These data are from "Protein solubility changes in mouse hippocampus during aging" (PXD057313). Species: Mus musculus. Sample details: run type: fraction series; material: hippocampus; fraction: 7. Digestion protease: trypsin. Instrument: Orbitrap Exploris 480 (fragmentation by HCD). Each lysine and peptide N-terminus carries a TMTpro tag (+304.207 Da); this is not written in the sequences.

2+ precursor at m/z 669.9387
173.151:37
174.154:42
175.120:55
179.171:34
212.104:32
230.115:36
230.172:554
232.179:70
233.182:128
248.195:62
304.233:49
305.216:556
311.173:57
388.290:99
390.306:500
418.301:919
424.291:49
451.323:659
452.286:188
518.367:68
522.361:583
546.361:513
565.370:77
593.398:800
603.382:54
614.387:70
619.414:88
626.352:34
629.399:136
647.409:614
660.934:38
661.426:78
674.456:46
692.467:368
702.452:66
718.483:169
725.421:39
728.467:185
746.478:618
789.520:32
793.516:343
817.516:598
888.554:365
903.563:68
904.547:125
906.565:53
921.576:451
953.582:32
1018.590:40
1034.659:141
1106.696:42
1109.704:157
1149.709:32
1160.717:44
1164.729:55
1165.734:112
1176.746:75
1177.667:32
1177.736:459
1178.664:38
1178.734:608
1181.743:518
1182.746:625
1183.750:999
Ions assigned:
y1 +K 451.323
y2 +A 522.361
y3 +A 593.398
y4 +V 692.467
y5 +T 793.516
y6 +Q 921.576
b1 +I 418.301
b2 +Q 546.361
b3 +T 647.409
b4 +V 746.478
b5 +A 817.516
b6 +A 888.554
y4-H2O 674.456
y6-H2O 903.563
y6-NH3 904.547
y6-H2O(2+) 452.286
b3-H2O 629.399
b4-H2O 728.467
a1 390.306
a2 518.367
a3 619.414
a4 718.483
a5 789.520
parent-H2O(2+) 660.934
parent-NH3(2+) 661.426
internal-QT-H2O 212.104
internal-QT 230.115
whole tag 305.216
Sequence: IQTVAAK - almost certain, 99%
Modified residues: only the fixed ones | Monoisotopic mass: 1337.8528 Da | Mass error: +7.5 ppm | Neutral mass: 1337.863 Da | Order taken from the database: none